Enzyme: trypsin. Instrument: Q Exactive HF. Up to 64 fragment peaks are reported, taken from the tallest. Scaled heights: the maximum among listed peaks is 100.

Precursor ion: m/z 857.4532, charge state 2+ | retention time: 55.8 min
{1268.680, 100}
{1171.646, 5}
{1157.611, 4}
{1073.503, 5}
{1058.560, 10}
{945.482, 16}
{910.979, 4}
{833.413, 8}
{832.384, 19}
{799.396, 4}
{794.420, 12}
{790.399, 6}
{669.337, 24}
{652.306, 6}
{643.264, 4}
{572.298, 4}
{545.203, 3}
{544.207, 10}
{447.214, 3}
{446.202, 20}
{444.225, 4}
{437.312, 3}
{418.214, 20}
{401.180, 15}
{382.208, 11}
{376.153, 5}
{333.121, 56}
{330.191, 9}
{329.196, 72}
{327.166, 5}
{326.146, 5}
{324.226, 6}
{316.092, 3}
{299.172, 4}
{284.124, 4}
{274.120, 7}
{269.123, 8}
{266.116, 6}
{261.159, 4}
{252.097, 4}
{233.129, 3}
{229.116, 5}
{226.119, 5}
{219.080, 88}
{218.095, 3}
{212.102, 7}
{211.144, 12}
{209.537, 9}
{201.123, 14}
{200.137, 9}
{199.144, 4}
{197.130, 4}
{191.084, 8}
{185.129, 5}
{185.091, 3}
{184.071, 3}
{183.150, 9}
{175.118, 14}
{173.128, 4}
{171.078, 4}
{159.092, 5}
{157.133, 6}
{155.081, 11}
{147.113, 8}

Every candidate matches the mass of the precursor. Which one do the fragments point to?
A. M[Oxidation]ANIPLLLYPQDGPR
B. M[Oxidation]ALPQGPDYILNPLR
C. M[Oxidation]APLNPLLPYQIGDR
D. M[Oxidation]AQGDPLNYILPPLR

M[Oxidation]ANIPLLLYPQDGPR, listed as A.

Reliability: very high, 99%
Assigned peaks: y11 (1268.680), b2 (219.080), y3 (329.196), b3 (333.121), y6 (669.337), a4 (418.214), b4 (446.202), y7 (832.384), y8 (945.482), y1 (175.118), internal IP (211.144), b4-CH4SO (382.208), b2-CH4SO (155.081), y9 (1058.560), internal IP-CO (183.150), a2 (191.084), b3-CH4SO (269.123), internal IPL (324.226), y6-NH3 (652.306), internal PQ (226.119), y10 (1171.646), internal ANI (299.172), y4 (444.225), internal IPLL (437.312), b3-NH3 (316.092)